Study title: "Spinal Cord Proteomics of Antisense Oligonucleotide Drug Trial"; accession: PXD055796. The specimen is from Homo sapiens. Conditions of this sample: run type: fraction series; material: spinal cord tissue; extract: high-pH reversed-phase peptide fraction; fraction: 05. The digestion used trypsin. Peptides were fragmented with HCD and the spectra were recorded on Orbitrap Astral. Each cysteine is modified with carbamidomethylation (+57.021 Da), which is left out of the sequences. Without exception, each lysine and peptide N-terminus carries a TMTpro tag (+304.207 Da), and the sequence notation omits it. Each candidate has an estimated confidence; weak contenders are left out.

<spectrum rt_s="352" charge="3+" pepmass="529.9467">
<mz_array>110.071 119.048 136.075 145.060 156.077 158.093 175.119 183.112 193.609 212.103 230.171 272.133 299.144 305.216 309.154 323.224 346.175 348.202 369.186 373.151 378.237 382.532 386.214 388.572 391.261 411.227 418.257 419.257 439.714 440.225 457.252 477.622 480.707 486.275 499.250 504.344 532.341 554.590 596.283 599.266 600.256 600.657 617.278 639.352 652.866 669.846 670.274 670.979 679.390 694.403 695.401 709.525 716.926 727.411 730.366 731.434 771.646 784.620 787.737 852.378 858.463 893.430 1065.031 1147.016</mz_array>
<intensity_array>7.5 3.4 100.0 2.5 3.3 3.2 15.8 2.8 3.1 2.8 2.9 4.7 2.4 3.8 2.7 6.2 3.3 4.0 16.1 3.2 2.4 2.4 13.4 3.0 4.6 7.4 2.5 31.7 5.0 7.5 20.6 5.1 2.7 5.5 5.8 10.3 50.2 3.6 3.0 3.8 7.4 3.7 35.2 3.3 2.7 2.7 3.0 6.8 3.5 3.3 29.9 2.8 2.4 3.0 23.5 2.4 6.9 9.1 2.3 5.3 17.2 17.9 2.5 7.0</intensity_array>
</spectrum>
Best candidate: NIYYLCAPNR
Confidence: 0.99
Also possible: none
Calculated mass: 1586.8200 Da; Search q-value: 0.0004; From protein: Heat shock protein 75 kDa, mitochondrial (TRAP1, Q12931); Position in protein: 496-505; Species: Homo sapiens; Neutral mass: 1586.818 Da; Order taken from the database: P8-N9
Identified fragments:
136.08 → immonium Y
158.09 → y1-NH3
175.12 → y1
193.61 → y3++
212.10 → internal PN
272.13 → y2-NH3
305.22 → tag ion
369.19 → y3-NH3
386.21 → y3
391.26 → a1
419.26 → b1
440.23 → y4-NH3
457.25 → y4
504.34 → a2
532.34 → b2
600.26 → y5-NH3
617.28 → y5
695.40 → b3
730.37 → y6
858.46 → b4
893.43 → y7